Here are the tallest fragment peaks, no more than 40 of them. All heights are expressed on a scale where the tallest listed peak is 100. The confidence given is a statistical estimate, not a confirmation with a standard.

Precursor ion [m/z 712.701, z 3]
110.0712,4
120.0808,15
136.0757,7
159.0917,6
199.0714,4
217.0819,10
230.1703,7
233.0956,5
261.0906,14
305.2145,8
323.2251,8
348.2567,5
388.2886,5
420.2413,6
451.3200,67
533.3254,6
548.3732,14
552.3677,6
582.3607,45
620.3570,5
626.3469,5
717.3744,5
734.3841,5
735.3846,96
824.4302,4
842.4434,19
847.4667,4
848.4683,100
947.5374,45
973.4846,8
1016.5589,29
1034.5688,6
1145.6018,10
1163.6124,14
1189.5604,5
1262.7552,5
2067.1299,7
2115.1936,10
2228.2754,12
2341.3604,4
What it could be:
1. [TMTpro]-DLSDLVSEMEMMK[TMTpro]	99%
Chemical formula: C78[13C]14H156N16[15N]4O30S3 | Explained intensity: 80% | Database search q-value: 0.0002 | Residues whose order the peaks leave open: E10-M11
Annotated peaks:
451.3200: y_1
582.3607: y_2
842.4434: y_4
973.4846: y_5
1189.5604: y_7
420.2413: b_1
533.3254: b_2
620.3570: b_3
735.3846: b_4
848.4683: b_5
947.5374: b_6
1034.5688: b_7
1163.6124: b_8
824.4302: y_4-H2O
717.3744: b_4-H2O
1016.5589: b_7-H2O
1145.6018: b_8-H2O
199.0714: internal SE-H2O
217.0819: internal SE
233.0956: internal EM-CO
261.0906: internal EM
305.2145: intact tag

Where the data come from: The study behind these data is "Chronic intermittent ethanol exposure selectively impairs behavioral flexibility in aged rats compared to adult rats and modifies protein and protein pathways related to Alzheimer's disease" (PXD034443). Sample origin: Rattus norvegicus. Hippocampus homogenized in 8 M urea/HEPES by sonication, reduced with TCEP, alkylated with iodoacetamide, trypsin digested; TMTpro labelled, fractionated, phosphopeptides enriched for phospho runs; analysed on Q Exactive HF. Sample details: material: hippocampus; time: young adult (8 weeks old at start); tmt mix: ethanol gavage and water gavage rats; fraction: 24. Enzymatic digestion was performed using trypsin. Mass spectrometer used: Q Exactive HF.